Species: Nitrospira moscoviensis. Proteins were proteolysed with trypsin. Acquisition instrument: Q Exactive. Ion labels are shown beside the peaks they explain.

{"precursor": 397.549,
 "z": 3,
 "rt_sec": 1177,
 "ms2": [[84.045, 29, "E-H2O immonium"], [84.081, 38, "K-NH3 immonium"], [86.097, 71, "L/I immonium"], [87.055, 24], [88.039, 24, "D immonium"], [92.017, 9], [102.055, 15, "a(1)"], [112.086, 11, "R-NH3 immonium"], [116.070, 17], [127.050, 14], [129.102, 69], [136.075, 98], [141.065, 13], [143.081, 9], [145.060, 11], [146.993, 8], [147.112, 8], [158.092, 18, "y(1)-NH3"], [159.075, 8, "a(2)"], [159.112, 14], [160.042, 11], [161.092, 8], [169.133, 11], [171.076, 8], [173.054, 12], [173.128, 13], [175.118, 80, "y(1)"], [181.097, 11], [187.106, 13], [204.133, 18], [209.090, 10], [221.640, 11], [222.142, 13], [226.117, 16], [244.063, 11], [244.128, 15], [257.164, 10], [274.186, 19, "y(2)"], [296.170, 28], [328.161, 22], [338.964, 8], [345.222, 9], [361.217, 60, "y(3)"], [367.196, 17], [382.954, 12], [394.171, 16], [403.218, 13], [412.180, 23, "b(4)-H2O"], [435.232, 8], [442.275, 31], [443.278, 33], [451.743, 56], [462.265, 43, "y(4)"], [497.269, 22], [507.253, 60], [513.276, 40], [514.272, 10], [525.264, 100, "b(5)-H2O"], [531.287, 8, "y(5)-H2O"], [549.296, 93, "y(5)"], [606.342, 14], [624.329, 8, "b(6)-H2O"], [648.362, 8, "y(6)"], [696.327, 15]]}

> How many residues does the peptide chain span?
Peptide length = 11 residues.

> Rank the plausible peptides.
EGDKLVSTSVR
Reliability: 0.99

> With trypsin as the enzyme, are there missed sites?
1 altogether: after K4.